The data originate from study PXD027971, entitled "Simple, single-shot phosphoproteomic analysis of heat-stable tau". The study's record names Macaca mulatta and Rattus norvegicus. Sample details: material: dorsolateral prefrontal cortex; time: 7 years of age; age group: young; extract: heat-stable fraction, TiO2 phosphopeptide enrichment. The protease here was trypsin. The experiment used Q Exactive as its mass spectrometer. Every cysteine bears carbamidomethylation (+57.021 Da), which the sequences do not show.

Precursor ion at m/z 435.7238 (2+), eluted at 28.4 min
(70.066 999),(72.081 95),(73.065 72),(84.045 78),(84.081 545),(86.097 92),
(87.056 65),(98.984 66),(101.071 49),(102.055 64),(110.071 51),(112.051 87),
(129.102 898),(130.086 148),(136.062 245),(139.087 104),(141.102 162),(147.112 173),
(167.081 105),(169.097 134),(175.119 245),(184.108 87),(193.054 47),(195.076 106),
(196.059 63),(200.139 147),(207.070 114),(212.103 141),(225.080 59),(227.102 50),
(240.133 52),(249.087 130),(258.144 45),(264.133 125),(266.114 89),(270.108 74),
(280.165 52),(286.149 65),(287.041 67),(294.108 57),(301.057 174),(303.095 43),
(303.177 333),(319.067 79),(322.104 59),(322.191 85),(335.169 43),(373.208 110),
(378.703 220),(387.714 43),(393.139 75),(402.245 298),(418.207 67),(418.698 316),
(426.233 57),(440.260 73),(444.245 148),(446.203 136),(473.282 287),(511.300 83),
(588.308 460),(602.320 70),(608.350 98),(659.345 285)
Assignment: NPADAVQR [very high, 99%]
Backbone bonds with an ion: 7 of 7
Order not shown by the fragments: none
Peak identities: {"70.066": "P immonium", "72.081": "V immonium", "84.045": "Q-NH3 immonium", "87.056": "a1", "101.071": "Q immonium", "175.119": "y1", "184.108": "a2", "195.076": "b2-NH3", "212.103": "b2", "266.114": "b3-NH3", "286.149": "y2-NH3", "303.177": "y2", "378.703": "y7^2", "402.245": "y3", "473.282": "y4", "588.308": "y5", "659.345": "y6"}